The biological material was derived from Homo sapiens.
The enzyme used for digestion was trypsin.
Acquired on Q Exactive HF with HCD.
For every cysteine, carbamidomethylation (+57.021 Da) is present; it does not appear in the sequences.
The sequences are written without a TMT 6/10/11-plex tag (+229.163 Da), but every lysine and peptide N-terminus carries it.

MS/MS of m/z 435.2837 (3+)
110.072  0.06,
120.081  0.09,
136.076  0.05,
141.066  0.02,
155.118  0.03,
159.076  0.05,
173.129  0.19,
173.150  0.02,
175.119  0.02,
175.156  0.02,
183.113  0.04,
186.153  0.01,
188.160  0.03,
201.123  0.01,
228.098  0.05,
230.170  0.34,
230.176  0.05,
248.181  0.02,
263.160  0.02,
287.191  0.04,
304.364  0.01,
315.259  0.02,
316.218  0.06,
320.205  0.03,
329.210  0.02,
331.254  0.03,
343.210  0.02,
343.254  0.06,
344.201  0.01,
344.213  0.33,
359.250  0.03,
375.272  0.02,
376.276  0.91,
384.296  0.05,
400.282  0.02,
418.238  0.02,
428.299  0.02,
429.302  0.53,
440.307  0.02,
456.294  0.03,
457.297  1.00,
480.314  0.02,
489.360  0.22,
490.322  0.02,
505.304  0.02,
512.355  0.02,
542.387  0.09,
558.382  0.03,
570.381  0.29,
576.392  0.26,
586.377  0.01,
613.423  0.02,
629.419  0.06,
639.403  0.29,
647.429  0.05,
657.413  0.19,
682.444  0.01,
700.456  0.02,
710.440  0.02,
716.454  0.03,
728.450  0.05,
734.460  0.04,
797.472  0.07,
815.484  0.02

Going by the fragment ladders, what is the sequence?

Precursor m/z = 435.2837, charge = 3+, neutral mass = 1302.829 Da.

y-ion ladder, read starting at the C-terminus, from H2O plus a proton (19.018):
y1 376.276: +357.258 = K(+229.16)
y2 489.360: +113.084 = L/I
y3 576.392: +87.032 = S
y4 647.429: +71.037 = A
y5 734.460: +87.031 = S
Delta (MH+ - last y): 569.38 = a stretch that the mass alone does not identify

Take a proton (1.007) as the start and read the b series from the N-terminus:
b1 287.191: +286.184 = G with the terminal +229.16
b2 344.213: +57.022 = G
b3 457.297: +113.084 = L/I
b4 570.381: +113.084 = L/I
b5 657.413: +87.032 = S
b6 728.450: +71.037 = A
b7 815.484: +87.034 = S
Step from the final b ion to the whole peptide (MH+ - H2O): 470.34 = a gap consistent with K(+229.16) + L/I

Peptide: GGLISASIK | calculated mass: 1302.828 Da. Telling L from I takes more than these masses.

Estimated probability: 0.99
Assignments: y1 (376.276), y2 (489.360), y3 (576.392), y4 (647.429), y5 (734.460), b1 (287.191), b2 (344.213), b3 (457.297), b4 (570.381), b5 (657.413), b6 (728.450), b7 (815.484), y1-NH3 (359.250), y3-H2O (558.382), y4-H2O (629.419), y5-H2O (716.454), b5-H2O (639.403), b6-H2O (710.440), b7-H2O (797.472), a2 (316.218), a3 (429.302), a4 (542.387), a6 (700.456), internal SA-H2O (141.066), internal SA (159.076), internal IS-CO (173.129), internal IS-H2O (183.113), internal IS (201.123), tag ion (230.170)